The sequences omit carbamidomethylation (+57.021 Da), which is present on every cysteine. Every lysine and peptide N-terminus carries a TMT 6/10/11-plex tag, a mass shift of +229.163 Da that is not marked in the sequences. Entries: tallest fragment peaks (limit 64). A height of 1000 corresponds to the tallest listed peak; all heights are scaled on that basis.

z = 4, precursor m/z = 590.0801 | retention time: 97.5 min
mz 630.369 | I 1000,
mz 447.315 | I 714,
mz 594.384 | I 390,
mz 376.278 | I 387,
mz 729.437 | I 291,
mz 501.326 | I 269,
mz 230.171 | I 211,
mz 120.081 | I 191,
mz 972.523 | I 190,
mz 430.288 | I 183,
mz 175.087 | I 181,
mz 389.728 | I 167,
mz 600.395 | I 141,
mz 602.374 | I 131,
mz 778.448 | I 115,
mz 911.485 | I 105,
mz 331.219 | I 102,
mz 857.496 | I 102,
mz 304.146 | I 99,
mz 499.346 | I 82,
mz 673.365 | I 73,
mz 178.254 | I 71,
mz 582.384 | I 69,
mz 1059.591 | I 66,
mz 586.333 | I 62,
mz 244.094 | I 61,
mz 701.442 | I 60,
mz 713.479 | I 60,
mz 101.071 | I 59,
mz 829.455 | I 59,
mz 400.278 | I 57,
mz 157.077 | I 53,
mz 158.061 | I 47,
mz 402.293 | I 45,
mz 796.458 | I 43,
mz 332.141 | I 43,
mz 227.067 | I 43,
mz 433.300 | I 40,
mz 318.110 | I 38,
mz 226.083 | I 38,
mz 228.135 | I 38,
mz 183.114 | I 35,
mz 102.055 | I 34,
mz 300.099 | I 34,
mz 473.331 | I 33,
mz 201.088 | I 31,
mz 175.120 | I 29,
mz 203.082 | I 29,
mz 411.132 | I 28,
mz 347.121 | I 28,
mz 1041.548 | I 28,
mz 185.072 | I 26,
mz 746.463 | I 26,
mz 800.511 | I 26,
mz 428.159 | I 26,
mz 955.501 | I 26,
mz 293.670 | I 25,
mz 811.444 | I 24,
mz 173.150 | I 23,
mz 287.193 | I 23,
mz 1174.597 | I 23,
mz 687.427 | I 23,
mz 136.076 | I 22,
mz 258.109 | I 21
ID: GIVTISSGDIAEGVGVSP[+15.9949]AQVR, speculative, 35%
Precursor neutral mass: 2356.291 Da
Ions assigned:
mz 630.369 | I 1000 | assignment ?,
mz 447.315 | I 714 | assignment ?,
mz 594.384 | I 390 | assignment ?,
mz 376.278 | I 387 | assignment ?,
mz 729.437 | I 291 | assignment ?,
mz 501.326 | I 269 | assignment ?,
mz 230.171 | I 211 | assignment intact tag,
mz 120.081 | I 191 | assignment ?,
mz 972.523 | I 190 | assignment ?,
mz 430.288 | I 183 | assignment ?,
mz 175.087 | I 181 | assignment ?,
mz 389.728 | I 167 | assignment ?,
mz 600.395 | I 141 | assignment b4,
mz 602.374 | I 131 | assignment ?,
mz 778.448 | I 115 | assignment ?,
mz 911.485 | I 105 | assignment ?,
mz 331.219 | I 102 | assignment ?,
mz 857.496 | I 102 | assignment ?,
mz 304.146 | I 99 | assignment ?,
mz 499.346 | I 82 | assignment b3,
mz 673.365 | I 73 | assignment y6,
mz 178.254 | I 71 | assignment ?,
mz 582.384 | I 69 | assignment b4-H2O,
mz 1059.591 | I 66 | assignment b9,
mz 586.333 | I 62 | assignment y5,
mz 244.094 | I 61 | assignment ?,
mz 701.442 | I 60 | assignment ?,
mz 713.479 | I 60 | assignment b5,
mz 101.071 | I 59 | assignment Q immonium,
mz 829.455 | I 59 | assignment y8,
mz 400.278 | I 57 | assignment b2,
mz 157.077 | I 53 | assignment ?,
mz 158.061 | I 47 | assignment ?,
mz 402.293 | I 45 | assignment ?,
mz 796.458 | I 43 | assignment ?,
mz 332.141 | I 43 | assignment ?,
mz 227.067 | I 43 | assignment ?,
mz 433.300 | I 40 | assignment ?,
mz 318.110 | I 38 | assignment ?,
mz 226.083 | I 38 | assignment ?,
mz 228.135 | I 38 | assignment ?,
mz 183.114 | I 35 | assignment ?,
mz 102.055 | I 34 | assignment E immonium,
mz 300.099 | I 34 | assignment ?,
mz 473.331 | I 33 | assignment ?,
mz 201.088 | I 31 | assignment ?,
mz 175.120 | I 29 | assignment y1,
mz 203.082 | I 29 | assignment ?,
mz 411.132 | I 28 | assignment ?,
mz 347.121 | I 28 | assignment ?,
mz 1041.548 | I 28 | assignment ?,
mz 185.072 | I 26 | assignment ?,
mz 746.463 | I 26 | assignment ?,
mz 800.511 | I 26 | assignment b6,
mz 428.159 | I 26 | assignment ?,
mz 955.501 | I 26 | assignment ?,
mz 293.670 | I 25 | assignment y5^2+,
mz 811.444 | I 24 | assignment y8-H2O,
mz 173.150 | I 23 | assignment ?,
mz 287.193 | I 23 | assignment b1,
mz 1174.597 | I 23 | assignment ?,
mz 687.427 | I 23 | assignment ?,
mz 136.076 | I 22 | assignment ?,
mz 258.109 | I 21 | assignment ?

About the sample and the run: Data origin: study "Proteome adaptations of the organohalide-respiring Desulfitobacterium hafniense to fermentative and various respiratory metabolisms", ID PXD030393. Organism(s): Desulfitobacterium hafniense DCB-2. Sample details: strain: DCB-2; material: cells; extract: OFF-Gel peptide fraction; fraction: 02. Proteolysis was carried out with trypsin. Instrument: Orbitrap Fusion Lumos, HCD.